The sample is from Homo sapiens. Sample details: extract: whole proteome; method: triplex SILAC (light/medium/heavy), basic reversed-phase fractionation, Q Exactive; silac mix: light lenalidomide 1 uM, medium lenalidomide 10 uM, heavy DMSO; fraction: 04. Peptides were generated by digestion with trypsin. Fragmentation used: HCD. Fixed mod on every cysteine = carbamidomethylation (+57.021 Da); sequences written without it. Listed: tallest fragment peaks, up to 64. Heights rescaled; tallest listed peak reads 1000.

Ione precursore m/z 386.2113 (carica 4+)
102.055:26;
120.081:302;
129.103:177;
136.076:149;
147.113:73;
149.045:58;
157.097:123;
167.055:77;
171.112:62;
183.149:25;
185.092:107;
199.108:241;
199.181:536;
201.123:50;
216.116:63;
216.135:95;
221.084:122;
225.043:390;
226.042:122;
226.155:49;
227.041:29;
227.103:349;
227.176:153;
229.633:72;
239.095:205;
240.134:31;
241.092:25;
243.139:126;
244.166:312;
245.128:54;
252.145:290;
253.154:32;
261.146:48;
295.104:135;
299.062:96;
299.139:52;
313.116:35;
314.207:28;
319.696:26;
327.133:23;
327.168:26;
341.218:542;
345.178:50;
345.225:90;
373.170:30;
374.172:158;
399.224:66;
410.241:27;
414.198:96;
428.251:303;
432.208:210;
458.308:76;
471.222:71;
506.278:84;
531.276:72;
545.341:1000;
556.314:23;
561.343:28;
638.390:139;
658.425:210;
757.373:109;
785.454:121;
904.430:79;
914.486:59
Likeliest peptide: SKESVPEFPLSPPK - confident, 99%
Modified residues: none
Error: +1.5 ppm
Explained intensity: 41%
From protein: Stathmin (STMN1, P16949)
Position in protein: 28-41
Organism: Homo sapiens
Observed mass: 1540.816 Da
Assignments:
imm. E	102.055
imm. F	120.081
y(1)-18	129.103
y(1)	147.113
y(3)^2+	171.112
b(2)-17	199.108
b(2)	216.135
y(2)-18	226.155
y(2)	244.166
y(6)^2+	319.696
b(3)-18	327.168
y(3)	341.218
b(3)	345.178
int(PEF)	374.172
y(4)-18	410.241
b(4)-18	414.198
y(4)	428.251
b(4)	432.208
int(PEFP)	471.222
y(9)^2+	506.278
b(5)	531.276
y(6)	638.390
b(7)	757.373
y(7)	785.454
b(8)	904.430
y(8)	914.486